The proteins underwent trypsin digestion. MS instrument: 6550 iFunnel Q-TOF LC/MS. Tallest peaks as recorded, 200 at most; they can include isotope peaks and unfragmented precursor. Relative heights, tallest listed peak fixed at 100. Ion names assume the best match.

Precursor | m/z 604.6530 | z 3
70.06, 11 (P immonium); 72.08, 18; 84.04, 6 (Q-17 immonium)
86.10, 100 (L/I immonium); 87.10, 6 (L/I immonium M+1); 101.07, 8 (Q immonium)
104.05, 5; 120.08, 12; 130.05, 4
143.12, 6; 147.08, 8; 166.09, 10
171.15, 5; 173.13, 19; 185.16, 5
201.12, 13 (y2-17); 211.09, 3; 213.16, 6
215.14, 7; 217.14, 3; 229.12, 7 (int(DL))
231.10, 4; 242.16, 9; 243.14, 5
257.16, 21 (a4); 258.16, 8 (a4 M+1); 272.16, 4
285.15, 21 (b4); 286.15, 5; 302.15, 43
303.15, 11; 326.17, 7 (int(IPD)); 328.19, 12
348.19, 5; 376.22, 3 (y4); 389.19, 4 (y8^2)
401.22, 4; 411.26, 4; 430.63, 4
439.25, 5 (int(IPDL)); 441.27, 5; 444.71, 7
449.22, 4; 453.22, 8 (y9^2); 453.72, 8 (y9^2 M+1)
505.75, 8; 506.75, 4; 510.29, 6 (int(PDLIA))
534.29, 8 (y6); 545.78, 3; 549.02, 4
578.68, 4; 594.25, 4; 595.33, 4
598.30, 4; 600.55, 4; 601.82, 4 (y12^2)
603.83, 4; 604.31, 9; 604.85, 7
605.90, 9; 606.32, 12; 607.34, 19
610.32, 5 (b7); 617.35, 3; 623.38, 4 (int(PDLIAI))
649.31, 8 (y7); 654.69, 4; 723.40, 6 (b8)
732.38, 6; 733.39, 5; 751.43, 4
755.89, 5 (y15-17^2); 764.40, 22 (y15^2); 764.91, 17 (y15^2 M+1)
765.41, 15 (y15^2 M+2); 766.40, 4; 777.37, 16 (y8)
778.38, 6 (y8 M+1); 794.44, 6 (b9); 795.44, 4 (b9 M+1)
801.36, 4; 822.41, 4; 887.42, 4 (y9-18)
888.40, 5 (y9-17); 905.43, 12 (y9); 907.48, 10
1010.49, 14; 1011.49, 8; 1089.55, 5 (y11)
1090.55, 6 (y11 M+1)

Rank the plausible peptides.
1. GGGIPDLIAIQQDASGTAK 99%